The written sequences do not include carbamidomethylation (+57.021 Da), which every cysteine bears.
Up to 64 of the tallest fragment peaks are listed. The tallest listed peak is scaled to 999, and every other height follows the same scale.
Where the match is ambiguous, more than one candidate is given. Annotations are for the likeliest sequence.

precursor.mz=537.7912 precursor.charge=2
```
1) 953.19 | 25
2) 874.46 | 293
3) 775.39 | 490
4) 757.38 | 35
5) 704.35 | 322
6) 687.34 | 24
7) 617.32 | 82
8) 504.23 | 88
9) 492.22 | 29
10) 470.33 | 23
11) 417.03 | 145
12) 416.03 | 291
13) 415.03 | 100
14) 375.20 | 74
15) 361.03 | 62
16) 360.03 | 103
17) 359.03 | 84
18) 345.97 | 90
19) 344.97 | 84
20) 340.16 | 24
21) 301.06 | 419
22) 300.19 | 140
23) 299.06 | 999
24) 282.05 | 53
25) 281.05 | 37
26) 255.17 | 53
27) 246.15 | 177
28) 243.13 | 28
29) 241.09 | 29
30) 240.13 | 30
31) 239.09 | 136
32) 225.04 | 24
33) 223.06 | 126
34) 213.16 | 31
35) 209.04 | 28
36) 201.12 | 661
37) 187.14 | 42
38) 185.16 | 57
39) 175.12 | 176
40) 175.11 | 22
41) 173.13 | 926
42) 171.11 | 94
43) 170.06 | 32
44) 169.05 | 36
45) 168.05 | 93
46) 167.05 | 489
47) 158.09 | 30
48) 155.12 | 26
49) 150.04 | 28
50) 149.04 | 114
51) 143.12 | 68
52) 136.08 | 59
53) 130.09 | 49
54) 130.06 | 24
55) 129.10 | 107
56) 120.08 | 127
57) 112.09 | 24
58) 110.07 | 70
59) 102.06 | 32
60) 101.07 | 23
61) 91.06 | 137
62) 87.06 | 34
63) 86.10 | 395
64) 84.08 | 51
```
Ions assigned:
* 175.12 = y1 +R
* 246.15 = y2 +A
* 375.20 = y3 +E
* 504.23 = y4 +E
* 617.32 = y5 +L
* 704.35 = y6 +S
* 775.39 = y7 +A
* 874.46 = y8 +V
* 201.12 = b2 +SL
* 300.19 = b3 +V
* 158.09 = y1-NH3
* 687.34 = y6-NH3
* 757.38 = y7-H2O
* 173.13 = a2
* 143.12 = internal-VA-CO
* 171.11 = internal-VA
* 185.16 = internal-LV-CO
* 213.16 = internal-LV
* 243.13 = internal-LE
* 86.10 = immonium L/I
* 102.06 = immonium E
* 112.09 = immonium R-NH3
Match: SLVASLEEAR [0.99]
Modifications: none
Chemical formula: C45H79N13O17
Monoisotopic mass: 1073.5717 Da
Backbone bonds with an ion: 8 of 9
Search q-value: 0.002
Taxon: Nitrospira moscoviensis

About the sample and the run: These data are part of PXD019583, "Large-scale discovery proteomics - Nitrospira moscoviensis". Source organism: Nitrospira moscoviensis. Experimental condition: run type: fraction series; strain: M-1; genome: NZ_CP011801.1; material: cells; medium: NOB mineral salts medium with nitrite; setting: membrane bioreactor, steady state; extract: soluble protein fraction, high pH reversed-phase fractionated; fraction: high pH fraction 8. The proteins underwent trypsin digestion. Tandem mass spectra were obtained on Q Exactive.